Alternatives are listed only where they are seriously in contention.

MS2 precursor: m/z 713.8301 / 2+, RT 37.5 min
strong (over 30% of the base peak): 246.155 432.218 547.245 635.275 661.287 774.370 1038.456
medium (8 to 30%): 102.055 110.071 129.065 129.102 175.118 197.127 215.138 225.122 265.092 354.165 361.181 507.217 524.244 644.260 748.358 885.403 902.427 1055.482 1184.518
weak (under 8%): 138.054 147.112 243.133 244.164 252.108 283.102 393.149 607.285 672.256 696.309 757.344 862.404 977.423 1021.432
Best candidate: ELEH[+15.9949]QLNDADAR
Chance of being right: 90%
PTMs: oxidation on H4; Formula: C57H91N19O24; Mass error: -2.0 ppm; Intensity explained: 87%; Cleavages seen: 10 of 11; Protein: Long-chain-fatty-acid--CoA ligase (VC_1985, Q9KQL3); Organism: Vibrio cholerae; Measured neutral mass: 1425.646 Da
Identified fragments:
246.155: y2
661.287: y6
635.275: b5-18
774.370: y7
547.245: y5
1038.456: y9-17
432.218: y4
265.092: int EH[+15.9949]-18
507.217: b4-18
902.427: y8
361.181: y3
215.138: a2
225.122: b2-18
524.244: int LEH[+15.9949]Q
175.118: y1
110.071: imm. H
102.055: a1
748.358: b6-18
644.260: y6-17
1184.518: y10
885.403: y8-17
1055.482: y9
354.165: b3-18
283.102: int EH[+15.9949]
977.423: b8-18
243.133: b2
862.404: b7-18
757.344: y7-17

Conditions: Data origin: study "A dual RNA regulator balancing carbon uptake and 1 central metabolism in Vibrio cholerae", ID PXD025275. Organism of origin: Vibrio cholerae O1 biovar El Tor str. N16961. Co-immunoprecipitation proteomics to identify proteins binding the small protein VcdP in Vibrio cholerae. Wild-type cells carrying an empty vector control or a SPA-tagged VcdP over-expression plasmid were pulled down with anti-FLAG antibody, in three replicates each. Proteins were cut into peptides with trypsin. Measured on Q Exactive Plus (HCD).